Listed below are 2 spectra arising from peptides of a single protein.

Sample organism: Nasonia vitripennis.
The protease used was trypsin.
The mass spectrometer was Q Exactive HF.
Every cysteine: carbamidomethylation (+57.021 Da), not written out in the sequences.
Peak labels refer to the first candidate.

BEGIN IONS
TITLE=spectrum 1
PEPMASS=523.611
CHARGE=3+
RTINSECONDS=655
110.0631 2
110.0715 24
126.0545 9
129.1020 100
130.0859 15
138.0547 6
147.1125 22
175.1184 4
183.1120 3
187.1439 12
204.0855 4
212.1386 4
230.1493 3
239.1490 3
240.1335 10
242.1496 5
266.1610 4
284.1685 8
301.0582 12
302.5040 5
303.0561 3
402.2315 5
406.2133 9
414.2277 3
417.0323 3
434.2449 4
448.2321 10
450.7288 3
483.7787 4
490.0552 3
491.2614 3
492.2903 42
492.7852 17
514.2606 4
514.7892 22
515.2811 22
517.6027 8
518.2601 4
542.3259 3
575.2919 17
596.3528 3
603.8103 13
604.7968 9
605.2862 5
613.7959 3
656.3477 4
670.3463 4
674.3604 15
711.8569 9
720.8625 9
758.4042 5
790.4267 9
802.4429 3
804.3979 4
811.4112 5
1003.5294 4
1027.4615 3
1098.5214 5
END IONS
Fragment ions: 147.1125 (y1), 284.1685 (y2), 575.2919 (y4), 674.3604 (y5), 811.4112 (y6), 406.2133 (y6++), 1098.5214 (y9), 613.7959 (y10++), 670.3463 (y11++), 720.8625 (y12++), 230.1493 (b2), 542.3259 (b5), 758.4042 (b7), 448.2321 (b8++), 711.8569 (b12++), 129.1020 (y1-H2O), 130.0859 (y1-NH3), 266.1610 (y2-H2O), 604.7968 (y10-H2O++), 605.2862 (y10-NH3++), 212.1386 (b2-H2O), 517.6027 (precursor-H2O+++), 110.0715 (imm(H))
Peptide call: KTIQATN(+0.98)HVYQHK [probable, 95%]

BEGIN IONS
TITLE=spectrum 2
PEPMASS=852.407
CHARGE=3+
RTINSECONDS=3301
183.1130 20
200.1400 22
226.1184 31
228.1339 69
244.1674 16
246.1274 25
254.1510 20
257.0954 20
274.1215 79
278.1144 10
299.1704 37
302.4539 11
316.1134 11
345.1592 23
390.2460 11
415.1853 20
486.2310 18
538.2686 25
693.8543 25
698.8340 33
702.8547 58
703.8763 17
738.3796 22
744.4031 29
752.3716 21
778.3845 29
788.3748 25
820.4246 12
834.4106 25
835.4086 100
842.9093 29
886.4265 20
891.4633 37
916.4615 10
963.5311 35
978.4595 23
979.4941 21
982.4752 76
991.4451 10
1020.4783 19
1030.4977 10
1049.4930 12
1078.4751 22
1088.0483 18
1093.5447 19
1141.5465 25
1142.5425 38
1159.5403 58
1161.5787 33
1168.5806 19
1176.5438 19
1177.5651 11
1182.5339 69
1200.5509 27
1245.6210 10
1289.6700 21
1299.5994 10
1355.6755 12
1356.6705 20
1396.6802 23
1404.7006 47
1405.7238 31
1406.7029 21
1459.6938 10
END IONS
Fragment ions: 390.2460 (y3), 778.3845 (y6), 835.4086 (y7), 982.4752 (y8), 1200.5509 (y9), 1299.5994 (y10), 1396.6802 (y11), 698.8340 (y11++), 1141.5465 (y19++), 274.1215 (b2), 345.1592 (b3), 916.4615 (b8), 1030.4977 (b9), 1159.5403 (b10), 1355.6755 (b12), 1182.5339 (y9-H2O), 246.1274 (a2), 486.2310 (int. KNNE)
Peptide call: LCAESIKNNEPVW(+31.99)FGCEVSKR [probable, 90%]

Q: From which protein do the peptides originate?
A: Bleomycin hydrolase (100117484, A0A7M7H9Q7).

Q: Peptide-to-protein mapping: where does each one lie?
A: KTIQATNHVYQHK (47-59), LCAESIKNNEPVWFGCEVSKR (314-334).

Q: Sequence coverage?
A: In residues: 34 of 457, or 7%.